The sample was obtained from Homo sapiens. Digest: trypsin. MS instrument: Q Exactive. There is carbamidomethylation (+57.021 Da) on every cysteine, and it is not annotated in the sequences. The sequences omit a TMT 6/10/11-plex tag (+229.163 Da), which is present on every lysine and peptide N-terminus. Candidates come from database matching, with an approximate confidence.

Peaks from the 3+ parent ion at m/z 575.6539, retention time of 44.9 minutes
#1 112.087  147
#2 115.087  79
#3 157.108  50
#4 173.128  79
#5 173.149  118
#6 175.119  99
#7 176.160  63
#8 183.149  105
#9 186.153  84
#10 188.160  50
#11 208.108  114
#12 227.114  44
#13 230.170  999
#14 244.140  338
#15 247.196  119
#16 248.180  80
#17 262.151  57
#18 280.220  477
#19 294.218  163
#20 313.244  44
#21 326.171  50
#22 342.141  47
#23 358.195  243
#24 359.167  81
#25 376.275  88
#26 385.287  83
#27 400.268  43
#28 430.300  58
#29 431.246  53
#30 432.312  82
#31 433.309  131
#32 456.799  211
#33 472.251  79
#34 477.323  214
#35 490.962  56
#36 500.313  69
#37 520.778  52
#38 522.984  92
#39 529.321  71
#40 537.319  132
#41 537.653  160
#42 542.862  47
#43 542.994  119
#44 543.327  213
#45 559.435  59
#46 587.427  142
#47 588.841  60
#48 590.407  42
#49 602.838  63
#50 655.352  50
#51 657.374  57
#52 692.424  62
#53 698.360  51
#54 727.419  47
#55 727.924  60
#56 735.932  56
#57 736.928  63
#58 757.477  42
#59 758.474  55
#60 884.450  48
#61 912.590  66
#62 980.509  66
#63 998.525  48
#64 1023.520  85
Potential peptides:
1. KPIDSLRDS(+79.97)R (98%)
Modifications: phosphorylation on S9 | Error: +0.6 ppm | Matched intensity: 46% | Backbone bonds with an ion: 5 of 9 | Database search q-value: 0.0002 | Residues the ladder does not order: P2-D4, L6-D8
Labelled peaks: imm(R-NH3) 112.087; y1-H2O 157.108; y1 175.119; intact tag 230.170; y2-H3PO4 244.140; b1++ 294.218; int PID 326.171; y6-H3PO4++ 358.195; y3-H3PO4 359.167; b4++ 456.799; y8-H3PO4++ 472.251; b5++ 500.313; y9-H3PO4++ 520.778; parent-H3PO4+++ 542.994; parent-H3PO4+++ iso1 543.327; a1 559.435; b1 587.427; b8++ 692.424; b4 912.590